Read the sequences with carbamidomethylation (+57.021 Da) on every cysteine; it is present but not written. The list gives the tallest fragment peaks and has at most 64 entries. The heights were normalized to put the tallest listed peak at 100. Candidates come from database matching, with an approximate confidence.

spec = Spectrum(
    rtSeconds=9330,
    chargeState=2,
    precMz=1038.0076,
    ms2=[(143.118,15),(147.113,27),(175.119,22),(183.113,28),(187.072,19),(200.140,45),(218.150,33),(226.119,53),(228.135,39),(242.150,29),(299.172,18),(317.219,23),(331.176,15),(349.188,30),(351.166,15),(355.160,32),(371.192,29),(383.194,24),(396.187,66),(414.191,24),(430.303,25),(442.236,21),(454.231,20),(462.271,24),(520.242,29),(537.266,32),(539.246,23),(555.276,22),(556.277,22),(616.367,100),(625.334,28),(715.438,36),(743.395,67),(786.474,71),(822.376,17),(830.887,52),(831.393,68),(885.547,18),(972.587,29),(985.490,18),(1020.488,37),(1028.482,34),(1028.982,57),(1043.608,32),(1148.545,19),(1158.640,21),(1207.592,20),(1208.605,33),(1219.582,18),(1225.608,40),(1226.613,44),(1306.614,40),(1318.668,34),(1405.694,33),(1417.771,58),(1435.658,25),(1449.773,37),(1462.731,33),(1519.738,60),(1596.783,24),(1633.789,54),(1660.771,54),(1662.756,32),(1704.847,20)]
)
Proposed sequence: AGLEANGGSCDASVAVGELVAK, 99%
Modifications: only the fixed ones | Molecular formula: C85H143N25O33S | Monoisotopic mass: 2074.0001 Da | Precursor mass error: +0.3 ppm | Intensity explained: 37%
Labelled peaks:
* 616.367 = y6
* 786.474 = y8
* 1519.738 = y16
* 1633.789 = y17
* 200.140 = y2-H2O
* 228.135 = AVG internal
* 715.438 = y7
* 1318.668 = y13
* 1462.731 = y15
* 1405.694 = y14
* 218.150 = y2
* 1043.608 = y11
* 371.192 = b4
* 242.150 = b3
* 147.113 = y1
* 430.303 = y4
* 539.246 = b6-NH3
* 317.219 = y3
* 556.277 = b6
* 442.236 = b5
* 1158.640 = y12
* 885.547 = y9

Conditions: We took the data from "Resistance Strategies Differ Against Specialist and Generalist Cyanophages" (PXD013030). Recorded for this sample: organism: Synechococcus; treatment: cyanophage infection. The peptides result from digestion with trypsin. Note that the data were acquired on Q Exactive with HCD fragmentation.